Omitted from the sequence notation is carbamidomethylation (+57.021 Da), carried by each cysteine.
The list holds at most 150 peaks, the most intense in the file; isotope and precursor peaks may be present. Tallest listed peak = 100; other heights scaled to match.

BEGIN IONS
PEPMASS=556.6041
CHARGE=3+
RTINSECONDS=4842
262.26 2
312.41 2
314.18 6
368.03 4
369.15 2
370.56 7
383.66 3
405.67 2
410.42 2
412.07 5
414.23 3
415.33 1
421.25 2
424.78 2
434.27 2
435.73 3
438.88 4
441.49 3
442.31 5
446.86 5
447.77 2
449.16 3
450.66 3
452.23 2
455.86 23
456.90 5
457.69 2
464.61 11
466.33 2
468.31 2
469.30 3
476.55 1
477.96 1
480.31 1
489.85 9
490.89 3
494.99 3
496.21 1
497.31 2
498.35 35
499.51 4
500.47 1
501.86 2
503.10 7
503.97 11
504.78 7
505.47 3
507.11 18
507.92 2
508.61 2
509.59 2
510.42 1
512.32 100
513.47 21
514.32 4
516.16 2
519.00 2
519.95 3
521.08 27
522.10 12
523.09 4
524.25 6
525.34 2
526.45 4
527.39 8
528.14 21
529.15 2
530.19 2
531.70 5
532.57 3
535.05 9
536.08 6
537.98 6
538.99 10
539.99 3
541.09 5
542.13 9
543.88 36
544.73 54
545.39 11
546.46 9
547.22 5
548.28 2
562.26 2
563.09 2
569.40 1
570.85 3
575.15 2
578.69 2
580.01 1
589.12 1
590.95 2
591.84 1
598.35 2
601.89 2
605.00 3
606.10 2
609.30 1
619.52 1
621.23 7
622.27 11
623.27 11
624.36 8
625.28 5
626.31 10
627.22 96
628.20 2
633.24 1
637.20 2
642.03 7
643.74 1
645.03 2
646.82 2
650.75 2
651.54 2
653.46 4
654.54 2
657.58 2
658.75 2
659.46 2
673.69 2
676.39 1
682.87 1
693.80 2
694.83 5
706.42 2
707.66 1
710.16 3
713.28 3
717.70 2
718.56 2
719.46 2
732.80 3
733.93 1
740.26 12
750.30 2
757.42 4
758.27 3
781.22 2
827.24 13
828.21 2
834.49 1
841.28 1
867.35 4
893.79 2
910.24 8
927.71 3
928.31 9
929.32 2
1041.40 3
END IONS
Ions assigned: 498.35 y4+, 499.51 y4+ iso1, 527.39 b4+, 626.31 y5+ or b5+, 757.42 b6+
Leading candidate: TYM[Oxidation]DVMREQHLTK - favoured, 80% / none of these - outside chance, 20%

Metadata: The sample was sourced from Mus musculus. The digesting enzyme was trypsin. Source instrument: LTQ Orbitrap. MS2 resolution: low (0.5 m/z tolerance).